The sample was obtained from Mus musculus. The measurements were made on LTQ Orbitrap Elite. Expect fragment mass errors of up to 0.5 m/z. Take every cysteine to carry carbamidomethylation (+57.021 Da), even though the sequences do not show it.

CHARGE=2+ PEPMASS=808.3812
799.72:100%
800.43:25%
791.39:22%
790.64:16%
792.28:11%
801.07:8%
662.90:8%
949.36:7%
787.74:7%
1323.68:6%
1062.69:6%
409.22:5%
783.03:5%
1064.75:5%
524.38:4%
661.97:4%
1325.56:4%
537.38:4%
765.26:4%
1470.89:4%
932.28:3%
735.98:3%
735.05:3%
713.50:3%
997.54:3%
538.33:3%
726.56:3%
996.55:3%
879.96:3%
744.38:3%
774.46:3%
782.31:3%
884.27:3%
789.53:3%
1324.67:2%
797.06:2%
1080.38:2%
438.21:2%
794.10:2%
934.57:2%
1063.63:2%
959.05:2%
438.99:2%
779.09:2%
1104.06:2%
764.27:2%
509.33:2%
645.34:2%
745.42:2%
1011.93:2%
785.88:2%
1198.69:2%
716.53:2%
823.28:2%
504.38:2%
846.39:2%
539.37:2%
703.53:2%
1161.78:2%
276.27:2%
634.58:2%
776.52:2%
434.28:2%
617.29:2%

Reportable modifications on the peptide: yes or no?
No, there is none to report.

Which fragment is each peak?
799.72: precursor-H2O++ | 662.90: y10++ | 949.36: y7 | 1323.68: b10-NH3 | 1062.69: y8 | 537.38: b4-NH3 | 744.38: y11++ | 789.53: y6 | 438.21: b3-NH3 | 1063.63: y8 iso1

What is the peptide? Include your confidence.
  QYYVLCNNREEK (0.99)